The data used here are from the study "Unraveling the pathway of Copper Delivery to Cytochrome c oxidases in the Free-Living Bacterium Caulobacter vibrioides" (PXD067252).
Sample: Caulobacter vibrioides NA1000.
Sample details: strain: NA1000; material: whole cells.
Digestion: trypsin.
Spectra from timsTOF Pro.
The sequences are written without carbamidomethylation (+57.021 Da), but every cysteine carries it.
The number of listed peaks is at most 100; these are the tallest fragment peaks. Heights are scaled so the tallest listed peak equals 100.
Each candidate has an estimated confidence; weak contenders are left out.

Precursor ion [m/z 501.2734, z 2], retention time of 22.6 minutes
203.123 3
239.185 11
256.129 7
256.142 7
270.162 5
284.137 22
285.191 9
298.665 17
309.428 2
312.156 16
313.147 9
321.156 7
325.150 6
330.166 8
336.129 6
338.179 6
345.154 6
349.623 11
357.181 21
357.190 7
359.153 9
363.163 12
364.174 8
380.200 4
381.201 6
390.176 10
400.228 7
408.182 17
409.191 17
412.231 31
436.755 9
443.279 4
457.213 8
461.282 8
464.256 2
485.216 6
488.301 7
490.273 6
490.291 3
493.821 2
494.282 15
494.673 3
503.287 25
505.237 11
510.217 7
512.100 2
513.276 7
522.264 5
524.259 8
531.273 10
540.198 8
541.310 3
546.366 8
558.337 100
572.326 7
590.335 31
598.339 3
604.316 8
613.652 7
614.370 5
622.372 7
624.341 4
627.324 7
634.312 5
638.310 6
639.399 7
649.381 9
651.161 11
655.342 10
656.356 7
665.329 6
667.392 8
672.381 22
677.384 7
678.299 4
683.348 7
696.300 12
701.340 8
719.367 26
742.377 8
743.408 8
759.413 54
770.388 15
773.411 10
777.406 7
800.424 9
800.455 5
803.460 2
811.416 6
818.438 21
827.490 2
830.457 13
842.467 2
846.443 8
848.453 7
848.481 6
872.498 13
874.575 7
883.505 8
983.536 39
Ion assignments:
461.282  y3 +WKK
558.337  y4 +P
672.381  y5 +N
759.413  y6 +S
872.498  y7 +L
436.755  y7^2
330.166  b3 +ELS
443.279  y3-18
541.310  y4-17
742.377  y6-17
312.156  b3-18
412.231  int(PWK)
485.216  int(SNPW)
Top hit: ELSNPWKK (high)
Elemental formula: C46H72N12O13 | Precursor mass error: -1.9 ppm | Backbone bonds with an ion: 5 of 7 | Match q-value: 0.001 | Organism: Caulobacter vibrioides | Observed mass: 1000.532 Da